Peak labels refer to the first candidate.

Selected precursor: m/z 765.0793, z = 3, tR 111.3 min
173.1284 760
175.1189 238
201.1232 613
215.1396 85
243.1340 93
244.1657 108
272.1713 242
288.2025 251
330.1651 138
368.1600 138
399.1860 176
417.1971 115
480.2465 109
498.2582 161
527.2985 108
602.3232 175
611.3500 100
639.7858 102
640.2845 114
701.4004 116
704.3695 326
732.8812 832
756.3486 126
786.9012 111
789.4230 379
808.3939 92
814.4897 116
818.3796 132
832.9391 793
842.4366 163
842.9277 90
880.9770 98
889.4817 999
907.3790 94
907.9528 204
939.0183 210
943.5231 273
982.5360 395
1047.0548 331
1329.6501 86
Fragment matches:
a2	173.1284
y1	175.1189
b2	201.1232
internal LE-CO	215.1396
internal LE	243.1340
y2	288.2025
b3	330.1651
b4-H2O	399.1860
b4	417.1971
b5-H2O	498.2582
y5	611.3500
y14²⁺	704.3695
y15²⁺	732.8812
y16²⁺	789.4230
y17²⁺	832.9391
y8	842.4366
y18²⁺	889.4817
y19²⁺	939.0183
y20²⁺	982.5360
y21²⁺	1047.0548
Proposed peptides:
#1 SLESVLSLGPRPTGGGSSPPEIR	0.75
#2 SLESVLSLGPRPTGGGSSPPELR	0.25
Precursor neutral mass: 2292.216 Da

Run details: The study covers Homo sapiens and Mus musculus. Protein cleavage by trypsin. Data acquired on Q Exactive.